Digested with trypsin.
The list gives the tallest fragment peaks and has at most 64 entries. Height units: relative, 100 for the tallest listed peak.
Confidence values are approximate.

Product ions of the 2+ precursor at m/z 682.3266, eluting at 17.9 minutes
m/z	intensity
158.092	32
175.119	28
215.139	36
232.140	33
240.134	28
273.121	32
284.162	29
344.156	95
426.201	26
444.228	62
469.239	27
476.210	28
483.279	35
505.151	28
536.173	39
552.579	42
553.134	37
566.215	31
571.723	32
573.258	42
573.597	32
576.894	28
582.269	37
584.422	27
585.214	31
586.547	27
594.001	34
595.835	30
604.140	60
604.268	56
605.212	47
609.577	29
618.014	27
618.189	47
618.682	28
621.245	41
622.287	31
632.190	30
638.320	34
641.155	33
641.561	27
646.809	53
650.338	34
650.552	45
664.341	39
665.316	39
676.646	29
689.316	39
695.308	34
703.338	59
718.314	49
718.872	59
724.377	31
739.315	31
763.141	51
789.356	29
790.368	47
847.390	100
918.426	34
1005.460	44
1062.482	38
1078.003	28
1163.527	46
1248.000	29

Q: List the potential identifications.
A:
1. LSTGSAGSVGAEDGR, 0.99

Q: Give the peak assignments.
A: y1-NH3 158.092, y1 175.119, y2 232.140, int(GSAG) 273.121, b3-H2O 284.162, y4 476.210, y13-H2O++ 573.258, y13++ 582.269, y6 604.268, y7 703.338, y8 790.368, y9 847.390, y10 918.426, y11 1005.460, y12 1062.482, y13 1163.527

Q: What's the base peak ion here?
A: At m/z 847.390: y9, corresponding to the last 9 residues (GSVGAEDGR), charge 1+.

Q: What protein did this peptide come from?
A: AP2 domain transcription factor AP2VIII-2 (AP2VIII2, S8GJZ9), residues 1818 to 1832.

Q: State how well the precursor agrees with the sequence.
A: Calc. m/z 682.3260, error +0.8 ppm.